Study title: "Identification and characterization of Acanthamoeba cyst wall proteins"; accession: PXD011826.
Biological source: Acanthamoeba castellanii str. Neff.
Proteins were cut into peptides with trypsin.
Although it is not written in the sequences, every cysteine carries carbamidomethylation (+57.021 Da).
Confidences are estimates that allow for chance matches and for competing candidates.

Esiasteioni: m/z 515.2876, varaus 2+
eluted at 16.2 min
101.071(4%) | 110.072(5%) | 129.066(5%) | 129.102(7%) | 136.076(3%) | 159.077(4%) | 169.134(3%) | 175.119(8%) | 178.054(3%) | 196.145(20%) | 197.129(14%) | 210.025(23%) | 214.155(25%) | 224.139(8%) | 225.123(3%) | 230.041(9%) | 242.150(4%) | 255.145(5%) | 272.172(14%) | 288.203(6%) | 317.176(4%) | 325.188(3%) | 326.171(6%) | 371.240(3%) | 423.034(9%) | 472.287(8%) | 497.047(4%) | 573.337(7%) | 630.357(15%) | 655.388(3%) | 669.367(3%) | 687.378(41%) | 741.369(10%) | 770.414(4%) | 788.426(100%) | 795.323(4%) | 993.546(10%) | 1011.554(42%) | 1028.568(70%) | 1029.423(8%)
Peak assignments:
175.12: y1
272.17: y2
371.24: y3
472.29: y4
573.34: y5
630.36: y6
687.38: y7
788.43: y8
242.15: b2
255.15: y2-NH3
669.37: y7-H2O
770.41: y8-H2O
224.14: b2-H2O
225.12: b2-NH3
325.19: b3-H2O
326.17: b3-NH3
101.07: a1
214.16: a2
159.08: int(TG)
169.13: int(VP-CO)
197.13: int(VP)
Proposed peptides:
1) QITGGTTVPR, probability 0.99
Modified residues: none
Calculated monoisotopic mass: 1028.5615 Da
Precursor error: -0.8 ppm
Intensity explained: 53%
Cleavages seen: 8 of 9
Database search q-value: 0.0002
Taxon: Acanthamoeba castellanii
Observed mass: 1028.561 Da